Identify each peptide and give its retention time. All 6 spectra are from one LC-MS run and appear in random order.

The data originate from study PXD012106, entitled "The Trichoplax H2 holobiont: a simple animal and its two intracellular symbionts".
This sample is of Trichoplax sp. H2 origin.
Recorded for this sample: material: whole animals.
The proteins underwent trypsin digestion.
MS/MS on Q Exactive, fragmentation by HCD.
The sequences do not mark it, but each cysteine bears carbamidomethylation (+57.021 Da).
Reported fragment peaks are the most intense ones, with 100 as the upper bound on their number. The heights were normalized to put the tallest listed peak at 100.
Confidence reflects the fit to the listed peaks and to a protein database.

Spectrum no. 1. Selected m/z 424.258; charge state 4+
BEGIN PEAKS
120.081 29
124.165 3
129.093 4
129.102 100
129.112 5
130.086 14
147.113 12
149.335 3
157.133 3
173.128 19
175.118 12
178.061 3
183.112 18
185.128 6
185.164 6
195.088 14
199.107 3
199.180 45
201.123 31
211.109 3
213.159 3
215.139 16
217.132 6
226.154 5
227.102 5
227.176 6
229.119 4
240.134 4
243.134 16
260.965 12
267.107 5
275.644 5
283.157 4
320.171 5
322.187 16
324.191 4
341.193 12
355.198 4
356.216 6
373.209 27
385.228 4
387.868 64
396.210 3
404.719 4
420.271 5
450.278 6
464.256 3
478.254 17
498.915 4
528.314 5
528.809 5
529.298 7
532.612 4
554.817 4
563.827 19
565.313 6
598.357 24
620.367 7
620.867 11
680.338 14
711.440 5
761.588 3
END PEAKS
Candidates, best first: {"LLEVIASEKLPKPEK": "99%"}
Interpreted peaks: 129.10 [y_1-H2O+], 130.09 [y_1-NH3+], 147.11 [y_1+], 199.18 [a_2+], 227.18 [b_2+], 355.20 [y_3-H2O+], 356.22 [b_3+], 373.21 [y_3+], 420.27 [y_7++], 528.31 [y_9++], 554.82 [y_10-H2O++], 563.83 [y_10++], 598.36 [y_5+], 620.37 [y_11++], 711.44 [y_6+]
RT: 378.2 min

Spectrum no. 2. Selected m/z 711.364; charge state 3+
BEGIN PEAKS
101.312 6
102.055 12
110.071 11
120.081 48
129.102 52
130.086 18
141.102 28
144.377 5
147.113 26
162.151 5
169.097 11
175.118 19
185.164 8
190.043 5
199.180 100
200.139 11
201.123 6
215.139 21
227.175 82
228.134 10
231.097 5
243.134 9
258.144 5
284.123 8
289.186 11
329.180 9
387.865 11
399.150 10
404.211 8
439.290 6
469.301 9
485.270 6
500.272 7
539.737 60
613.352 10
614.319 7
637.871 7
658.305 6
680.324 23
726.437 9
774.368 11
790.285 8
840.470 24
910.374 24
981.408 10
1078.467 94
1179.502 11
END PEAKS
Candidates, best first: {"ILLESGLNITPADDFEDAAK": "99%"}
Interpreted peaks: 102.06 [imm(E)], 120.08 [imm(F)], 129.10 [y_1-H2O+], 130.09 [y_1-NH3+], 141.10 [internal PA-CO], 147.11 [y_1+], 169.10 [internal PA], 199.18 [a_2+], 200.14 [y_2-H2O+], 201.12 [y_2-NH3+], 215.14 [internal IT], 227.18 [b_2+], 228.13 [internal LN], 243.13 [internal LE], 258.14 [internal SGL], 284.12 [internal PAD], 289.19 [y_3+], 329.18 [internal NIT], 399.15 [internal PADD], 404.21 [y_4+], 469.30 [b_4+], 539.74 [y_10++], 613.35 [b_6+], 680.32 [y_6+], 726.44 [b_7+], 840.47 [b_8+], 910.37 [y_8+], 981.41 [y_9+], 1078.47 [y_10+], 1179.50 [y_11+]
RT: 383.6 min

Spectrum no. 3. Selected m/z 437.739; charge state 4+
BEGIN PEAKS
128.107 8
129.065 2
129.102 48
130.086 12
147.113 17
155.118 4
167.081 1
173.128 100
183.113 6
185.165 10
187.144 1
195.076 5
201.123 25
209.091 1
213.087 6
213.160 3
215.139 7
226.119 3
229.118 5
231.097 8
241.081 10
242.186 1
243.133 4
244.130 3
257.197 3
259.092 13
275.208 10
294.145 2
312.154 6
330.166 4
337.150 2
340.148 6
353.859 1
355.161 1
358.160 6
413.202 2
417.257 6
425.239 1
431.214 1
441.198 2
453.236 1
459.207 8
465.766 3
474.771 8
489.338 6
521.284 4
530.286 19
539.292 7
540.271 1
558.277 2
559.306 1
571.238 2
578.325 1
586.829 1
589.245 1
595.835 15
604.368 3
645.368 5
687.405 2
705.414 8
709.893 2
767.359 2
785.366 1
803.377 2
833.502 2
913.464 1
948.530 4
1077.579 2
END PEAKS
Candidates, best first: {"TVEEVIEDKTDTIKK": "99%"}
Interpreted peaks: 129.10 [y_1-H2O+], 130.09 [y_1-NH3+], 147.11 [y_1+], 173.13 [a_2+], 183.11 [b_2-H2O+], 185.17 [internal VI-CO], 187.14 [internal TI-CO], 201.12 [b_2+], 213.16 [internal VI], 215.14 [internal TI], 229.12 [internal VE], 231.10 [internal EE-CO], 241.08 [internal EE-H2O], 242.19 [internal IK], 243.13 [internal IE], 244.13 [internal DK], 257.20 [y_2-H2O+], 259.09 [internal EE], 275.21 [y_2+], 312.15 [b_3-H2O+], 330.17 [b_3+], 340.15 [internal VEE-H2O], 358.16 [internal VEE], 417.26 [y_7++], 431.21 [a_4+], 441.20 [b_4-H2O+], 459.21 [b_4+], 465.77 [y_8-H2O++], 474.77 [y_8++], 489.34 [y_4+], 530.29 [y_9-H2O++], 539.29 [y_9++], 558.28 [b_5+], 586.83 [y_10-H2O++], 595.84 [y_10++], 604.37 [y_5+], 645.37 [y_11++], 687.41 [y_6-H2O+], 705.41 [y_6+], 709.89 [y_12++], 833.50 [y_7+], 948.53 [y_8+], 1077.58 [y_9+]
RT: 361.3 min

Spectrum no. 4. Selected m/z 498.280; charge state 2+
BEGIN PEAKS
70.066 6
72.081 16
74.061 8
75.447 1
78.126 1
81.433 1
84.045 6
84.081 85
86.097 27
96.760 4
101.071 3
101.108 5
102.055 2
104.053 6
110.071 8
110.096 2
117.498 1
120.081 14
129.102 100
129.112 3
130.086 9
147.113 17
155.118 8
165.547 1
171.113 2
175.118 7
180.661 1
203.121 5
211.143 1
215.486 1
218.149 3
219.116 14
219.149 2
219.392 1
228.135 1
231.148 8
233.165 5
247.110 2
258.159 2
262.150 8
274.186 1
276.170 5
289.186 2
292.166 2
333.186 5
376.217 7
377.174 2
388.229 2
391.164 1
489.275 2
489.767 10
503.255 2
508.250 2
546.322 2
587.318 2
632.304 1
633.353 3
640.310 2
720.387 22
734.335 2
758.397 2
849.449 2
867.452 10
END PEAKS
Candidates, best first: {"KFSSAVSAAK": "99%"}
Interpreted peaks: 72.08 [imm(V)], 84.08 [imm(K-NH3)], 101.11 [a_1+], 120.08 [imm(F)], 129.10 [y_1-H2O+], 130.09 [y_1-NH3+], 147.11 [y_1+], 218.15 [y_2+], 258.16 [b_2-H2O+], 276.17 [b_2+], 289.19 [y_3+], 376.22 [y_4+], 489.28 [precursor-H2O++], 489.77 [precursor-NH3++], 503.26 [b_5-H2O+], 546.32 [y_6+], 633.35 [y_7+], 720.39 [y_8+], 849.45 [b_9+], 867.45 [y_9+]
RT: 316.8 min

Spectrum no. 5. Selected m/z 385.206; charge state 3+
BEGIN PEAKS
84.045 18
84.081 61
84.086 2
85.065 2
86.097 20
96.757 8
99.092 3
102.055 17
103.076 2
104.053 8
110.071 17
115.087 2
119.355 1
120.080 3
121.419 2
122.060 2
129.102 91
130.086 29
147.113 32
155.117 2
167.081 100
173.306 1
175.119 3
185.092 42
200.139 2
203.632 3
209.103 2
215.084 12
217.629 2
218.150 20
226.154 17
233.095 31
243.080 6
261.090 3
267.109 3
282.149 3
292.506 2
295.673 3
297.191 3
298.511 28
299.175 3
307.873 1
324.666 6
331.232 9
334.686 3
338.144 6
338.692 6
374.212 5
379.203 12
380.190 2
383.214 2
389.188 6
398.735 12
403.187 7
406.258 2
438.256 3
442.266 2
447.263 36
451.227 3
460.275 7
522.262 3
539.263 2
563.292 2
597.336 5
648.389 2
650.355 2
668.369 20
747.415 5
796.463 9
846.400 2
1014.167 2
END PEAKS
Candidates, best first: {"EMPKAHEIAK": "99%"}
Interpreted peaks: 84.05 [imm(E-H2O)], 84.08 [imm(K-NH3)], 86.10 [imm(L/I)], 102.06 [a_1+], 104.05 [imm(M)], 110.07 [imm(H)], 129.10 [y_1-H2O+], 130.09 [y_1-NH3+], 147.11 [y_1+], 200.14 [y_2-H2O+], 218.15 [y_2+], 233.10 [a_2+], 243.08 [b_2-H2O+], 261.09 [b_2+], 297.19 [internal PKA], 298.51 [y_8+++], 299.18 [y_5++], 331.23 [y_3+], 334.69 [y_6++], 338.14 [internal AHE], 379.20 [precursor-H2O+++], 380.19 [internal HEI], 398.74 [y_7++], 403.19 [b_7-H2O++], 438.26 [y_8-H2O++], 442.27 [y_4-H2O+], 447.26 [y_8++], 451.23 [internal AHEI], 460.28 [y_4+], 539.26 [b_5-H2O+], 563.29 [internal PKAHE], 597.34 [y_5+], 650.36 [y_6-H2O+], 668.37 [y_6+], 796.46 [y_7+]
RT: 341.5 min

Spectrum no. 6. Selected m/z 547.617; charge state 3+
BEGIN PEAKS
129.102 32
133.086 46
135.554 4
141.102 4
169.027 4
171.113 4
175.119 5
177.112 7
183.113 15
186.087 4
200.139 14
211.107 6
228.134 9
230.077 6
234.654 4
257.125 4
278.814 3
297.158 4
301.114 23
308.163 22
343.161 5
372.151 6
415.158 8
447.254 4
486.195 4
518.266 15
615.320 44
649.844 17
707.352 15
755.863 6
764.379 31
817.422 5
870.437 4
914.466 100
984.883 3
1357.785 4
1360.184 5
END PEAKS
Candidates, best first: {"INDANAKPTTPSQQR": "99%"}
Interpreted peaks: 175.12 [y_1+], 186.09 [internal AN], 200.14 [a_2+], 211.11 [b_2-NH3+], 228.13 [b_2+], 230.08 [internal ND], 257.13 [internal QQ], 301.11 [internal NDA], 308.16 [y_5++], 343.16 [b_3+], 372.15 [internal DANA], 415.16 [internal NDAN], 518.27 [y_4+], 615.32 [y_5+], 649.84 [y_12++], 707.35 [y_13++], 755.86 [y_14-NH3++], 764.38 [y_14++], 817.42 [y_7+], 914.47 [y_8+]
RT: 270.2 min